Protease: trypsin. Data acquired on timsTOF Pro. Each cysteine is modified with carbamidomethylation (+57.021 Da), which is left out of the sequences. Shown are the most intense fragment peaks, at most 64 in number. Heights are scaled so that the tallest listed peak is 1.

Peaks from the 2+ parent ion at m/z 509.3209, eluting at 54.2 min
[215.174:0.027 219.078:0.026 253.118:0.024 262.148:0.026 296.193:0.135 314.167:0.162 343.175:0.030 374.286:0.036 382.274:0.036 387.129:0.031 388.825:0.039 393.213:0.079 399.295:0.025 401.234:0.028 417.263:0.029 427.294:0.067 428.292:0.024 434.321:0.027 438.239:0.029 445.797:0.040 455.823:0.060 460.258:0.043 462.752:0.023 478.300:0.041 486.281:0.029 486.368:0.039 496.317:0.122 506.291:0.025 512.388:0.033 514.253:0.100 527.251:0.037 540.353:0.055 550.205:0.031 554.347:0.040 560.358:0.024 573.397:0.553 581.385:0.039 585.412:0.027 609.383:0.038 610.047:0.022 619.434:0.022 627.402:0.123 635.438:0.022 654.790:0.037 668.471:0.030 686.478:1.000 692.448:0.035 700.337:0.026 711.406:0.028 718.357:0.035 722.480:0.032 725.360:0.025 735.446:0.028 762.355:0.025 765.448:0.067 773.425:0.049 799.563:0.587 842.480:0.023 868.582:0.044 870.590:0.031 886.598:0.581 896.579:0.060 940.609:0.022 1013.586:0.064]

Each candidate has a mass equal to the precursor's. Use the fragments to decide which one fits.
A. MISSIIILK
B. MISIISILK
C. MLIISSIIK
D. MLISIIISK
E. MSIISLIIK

E = MSIISLIIK.

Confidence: confident
Ion assignments:
- b2, 219.078
- int. IISL, 427.294
- y4, 486.368
- y5, 573.397
- y6-H2O, 668.471
- y6, 686.478
- y7, 799.563
- y8-H2O, 868.582
- y8, 886.598